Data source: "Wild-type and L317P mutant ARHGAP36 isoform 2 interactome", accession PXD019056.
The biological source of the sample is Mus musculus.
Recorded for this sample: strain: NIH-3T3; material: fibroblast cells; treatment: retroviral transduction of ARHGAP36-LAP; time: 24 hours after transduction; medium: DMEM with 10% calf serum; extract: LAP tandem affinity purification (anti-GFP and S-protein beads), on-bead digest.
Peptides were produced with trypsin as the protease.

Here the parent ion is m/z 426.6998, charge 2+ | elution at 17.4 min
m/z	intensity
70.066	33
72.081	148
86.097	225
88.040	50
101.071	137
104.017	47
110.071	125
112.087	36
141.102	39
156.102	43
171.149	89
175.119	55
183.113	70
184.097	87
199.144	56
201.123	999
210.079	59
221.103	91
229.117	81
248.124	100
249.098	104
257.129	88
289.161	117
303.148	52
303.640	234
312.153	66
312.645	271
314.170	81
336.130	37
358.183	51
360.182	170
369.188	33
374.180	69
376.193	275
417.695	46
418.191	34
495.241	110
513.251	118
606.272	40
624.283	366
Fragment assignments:
mz,ion
175.12,y1 +R
289.16,y2 +N
376.19,y3 +S
624.28,y5 +M[Oxidation]T
312.65,y5++
229.12,b2 +LD
358.18,y3-H2O
606.27,y5-H2O
303.64,y5-H2O++
312.15,b3-CH4SO
201.12,a2
417.70,prec-H2O++
86.10,immonium L/I
88.04,immonium D
112.09,immonium R-NH3
Candidates, best first:
1. LDM[Oxidation]TSNR	0.70
Precursor neutral mass: 851.385 Da